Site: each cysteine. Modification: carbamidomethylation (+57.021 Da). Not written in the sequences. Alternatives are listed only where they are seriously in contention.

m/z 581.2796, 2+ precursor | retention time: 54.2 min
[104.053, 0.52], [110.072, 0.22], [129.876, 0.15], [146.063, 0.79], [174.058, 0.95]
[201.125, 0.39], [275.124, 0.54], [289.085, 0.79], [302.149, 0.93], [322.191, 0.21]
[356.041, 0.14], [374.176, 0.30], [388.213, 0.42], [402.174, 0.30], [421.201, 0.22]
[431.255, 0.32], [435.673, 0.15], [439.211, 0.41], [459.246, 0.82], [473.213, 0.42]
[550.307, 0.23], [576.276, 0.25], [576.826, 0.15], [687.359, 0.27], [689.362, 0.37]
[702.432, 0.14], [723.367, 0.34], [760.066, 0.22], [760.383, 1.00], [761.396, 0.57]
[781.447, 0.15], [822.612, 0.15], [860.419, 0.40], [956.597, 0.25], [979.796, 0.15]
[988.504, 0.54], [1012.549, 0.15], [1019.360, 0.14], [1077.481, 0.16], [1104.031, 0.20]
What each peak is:
302.149	y2+ +PW
439.211	y3+ +H
576.276	y4+ +H
689.362	y5+ +I
760.383	y6+ +A
988.504	y8+ +DI
174.058	b1+ +[Acetyl]-M
289.085	b2+ +D
402.174	b3+ +I
473.213	b4+ +A
860.419	b7+ +IHH
421.201	y3-H2O+
146.063	a1+
374.176	a3+
275.124	int HH
322.191	int AIH
388.213	int IHH
459.246	int AIHH
104.053	M immonium
110.072	H immonium
Sequences that fit:
* [Acetyl]-MDIAIHHPW (99%)
PTMs: acetylation on the N-terminus; Formula: C54H76N14O13S; Mass error: +0.8 ppm; Matched intensity: 70%; Cleavages seen: 7 of 8; Organism: Homo sapiens; Precursor neutral mass: 1160.545 Da

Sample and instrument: The sample comes from Homo sapiens. The technique used to fragment the peptides was HCD.